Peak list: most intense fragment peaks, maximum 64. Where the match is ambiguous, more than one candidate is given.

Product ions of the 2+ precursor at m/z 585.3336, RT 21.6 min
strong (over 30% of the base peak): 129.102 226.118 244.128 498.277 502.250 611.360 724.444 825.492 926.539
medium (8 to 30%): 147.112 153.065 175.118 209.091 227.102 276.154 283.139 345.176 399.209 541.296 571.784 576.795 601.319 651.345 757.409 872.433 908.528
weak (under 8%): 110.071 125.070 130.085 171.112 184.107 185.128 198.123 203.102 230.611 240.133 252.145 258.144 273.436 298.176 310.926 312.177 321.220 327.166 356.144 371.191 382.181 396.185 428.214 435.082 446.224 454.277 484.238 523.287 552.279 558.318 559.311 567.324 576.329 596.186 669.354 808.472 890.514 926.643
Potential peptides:
1. DKTTIIVSHR, firm
PTMs: none | Elemental formula: C50H88N16O16 | Backbone bonds with an ion: 8 of 9 | Measured neutral mass: 1168.653 Da
Peaks accounted for: 110.071 immonium H, 175.118 y(1), 203.102 internal TT, 226.118 b(2)-H2O, 227.102 b(2)-NH3, 244.128 b(2), 312.177 y(2), 327.166 b(3)-H2O, 345.176 b(3), 382.181 y(3)-NH3, 399.209 y(3), 428.214 b(4)-H2O, 446.224 b(4), 498.277 y(4), 541.296 b(5)-H2O, 559.311 b(5), 576.329 prec-H2O^2, 611.360 y(5), 724.444 y(6), 808.472 y(7)-NH3, 825.492 y(7), 908.528 y(8)-H2O, 926.539 y(8)

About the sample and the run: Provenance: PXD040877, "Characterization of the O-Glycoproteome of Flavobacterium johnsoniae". The sample under study is from Flavobacterium johnsoniae UW101. Experimental condition: strain: UW101; extract: SDS-PAGE gel bands, trypsin digest. The sample was digested using trypsin. The instrument was Orbitrap Fusion Lumos.